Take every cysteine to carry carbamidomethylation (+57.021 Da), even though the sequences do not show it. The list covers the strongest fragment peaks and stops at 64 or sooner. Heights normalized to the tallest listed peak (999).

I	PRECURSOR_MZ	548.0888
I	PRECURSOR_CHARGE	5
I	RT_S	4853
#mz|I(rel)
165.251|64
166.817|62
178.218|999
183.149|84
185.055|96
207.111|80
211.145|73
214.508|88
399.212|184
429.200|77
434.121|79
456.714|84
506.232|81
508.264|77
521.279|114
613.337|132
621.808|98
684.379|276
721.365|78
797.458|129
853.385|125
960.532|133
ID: DDMIHQLPLLTEK(gg)QYIATIHSR [90%]
Formula: C120H194N34O37S
Calculated mass: 2735.4065 Da
Error: +0.4 ppm
Bond coverage: 6 of 21
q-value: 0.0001
Source protein: Nuclear pore complex protein Nup205 (NUP205, Q92621)
Protein positions: 292-313
Organism: Homo sapiens
Stretches of unproven order: D1-L7, P8-Q14, T18-I19, H20-R22
Annotation: {"y3": 399.212, "y5": 613.337, "y6": 684.379, "y7": 797.458, "b7": 853.385, "y8": 960.532}

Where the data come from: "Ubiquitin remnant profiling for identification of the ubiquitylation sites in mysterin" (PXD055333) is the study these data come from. Sampled organism(s): Homo sapiens. The peptides come from proteins digested with trypsin. Acquisition: HCD on Orbitrap Fusion Lumos.